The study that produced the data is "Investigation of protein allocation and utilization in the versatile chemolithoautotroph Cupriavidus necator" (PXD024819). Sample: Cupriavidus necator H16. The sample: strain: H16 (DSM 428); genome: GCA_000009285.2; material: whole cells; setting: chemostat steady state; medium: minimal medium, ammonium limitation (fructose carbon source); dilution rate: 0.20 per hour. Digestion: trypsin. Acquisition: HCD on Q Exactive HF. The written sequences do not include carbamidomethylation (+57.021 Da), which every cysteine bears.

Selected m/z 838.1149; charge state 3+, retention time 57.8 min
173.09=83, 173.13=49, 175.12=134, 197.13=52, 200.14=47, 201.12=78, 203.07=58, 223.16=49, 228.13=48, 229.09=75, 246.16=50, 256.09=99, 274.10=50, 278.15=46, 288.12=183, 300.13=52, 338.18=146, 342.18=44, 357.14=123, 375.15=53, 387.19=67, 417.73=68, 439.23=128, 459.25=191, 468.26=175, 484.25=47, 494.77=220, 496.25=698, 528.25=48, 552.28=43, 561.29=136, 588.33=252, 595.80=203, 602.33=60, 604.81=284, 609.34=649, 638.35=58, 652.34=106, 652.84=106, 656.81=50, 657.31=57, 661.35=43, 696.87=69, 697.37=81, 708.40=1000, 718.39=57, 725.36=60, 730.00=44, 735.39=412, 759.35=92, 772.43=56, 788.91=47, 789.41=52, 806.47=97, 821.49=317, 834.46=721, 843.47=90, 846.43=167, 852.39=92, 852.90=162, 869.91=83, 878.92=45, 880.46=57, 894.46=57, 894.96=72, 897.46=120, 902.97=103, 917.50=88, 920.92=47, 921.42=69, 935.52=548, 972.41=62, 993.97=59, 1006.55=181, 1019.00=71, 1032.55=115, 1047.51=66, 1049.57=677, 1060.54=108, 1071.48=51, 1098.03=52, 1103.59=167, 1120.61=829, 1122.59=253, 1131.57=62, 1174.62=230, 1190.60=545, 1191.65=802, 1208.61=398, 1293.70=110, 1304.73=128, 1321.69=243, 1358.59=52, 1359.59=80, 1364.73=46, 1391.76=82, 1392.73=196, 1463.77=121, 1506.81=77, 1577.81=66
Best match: RNLGFFVTADSLAANNIVLGTYR
Posterior probability: 99%
PTMs: none
Chemical formula: C113H178N32O33
Calculated mass: 2511.3234 Da
Precursor error: -0.2 ppm
Share of listed intensity explained: 79%
Source protein: Ribonucleoside-diphosphate reductase subunit beta (nrdB, Q0K6R2)
Taxon: Cupriavidus necator
Labelled peaks:
m/z 175.12: y(1)
m/z 338.18: y(2)
m/z 439.23: y(3)
m/z 496.25: y(4)
m/z 609.34: y(5)
m/z 708.40: y(6)
m/z 821.49: y(7)
m/z 1049.57: y(9)
m/z 1120.61: y(10)
m/z 1191.65: y(11)
m/z 1304.73: y(12)
m/z 1391.76: y(13)
m/z 588.33: b(5)
m/z 735.39: b(6)
m/z 834.46: b(7)
m/z 417.73: b(7)++
m/z 468.26: b(8)++
m/z 1006.55: b(9)
m/z 561.29: b(10)++
m/z 1208.61: b(11)
m/z 604.81: b(11)++
m/z 1321.69: b(12)
m/z 661.35: b(12)++
m/z 1392.73: b(13)
m/z 696.87: b(13)++
m/z 1463.77: b(14)
m/z 1577.81: b(15)
m/z 789.41: b(15)++
m/z 846.43: b(16)++
m/z 902.97: b(17)++
m/z 1032.55: y(9)-NH3
m/z 1103.59: y(10)-NH3
m/z 1174.62: y(11)-NH3
m/z 917.50: b(8)-H2O
m/z 459.25: b(8)-H2O++
m/z 494.77: b(9)-H2O++
m/z 552.28: b(10)-H2O++
m/z 1190.60: b(11)-H2O
m/z 595.80: b(11)-H2O++
m/z 652.34: b(12)-H2O++
m/z 894.46: b(17)-NH3++
m/z 806.47: a(7)
m/z 1293.70: a(12)
m/z 1364.73: a(13)
m/z 173.09: internal TA
m/z 173.13: internal VT-CO
m/z 200.14: internal NL-CO
m/z 201.12: internal VT
m/z 203.07: internal DS
m/z 228.13: internal NL
m/z 229.09: internal NN
m/z 256.09: internal ADS-H2O
m/z 274.10: internal ADS
m/z 288.12: internal TAD
m/z 300.13: internal ANN
m/z 342.18: internal NNI
m/z 375.15: internal TADS
m/z 387.19: internal VTAD
m/z 652.84: b(12)-H2O++ isotope
m/z 697.37: b(13)++ isotope
m/z 894.96: b(17)-NH3++ isotope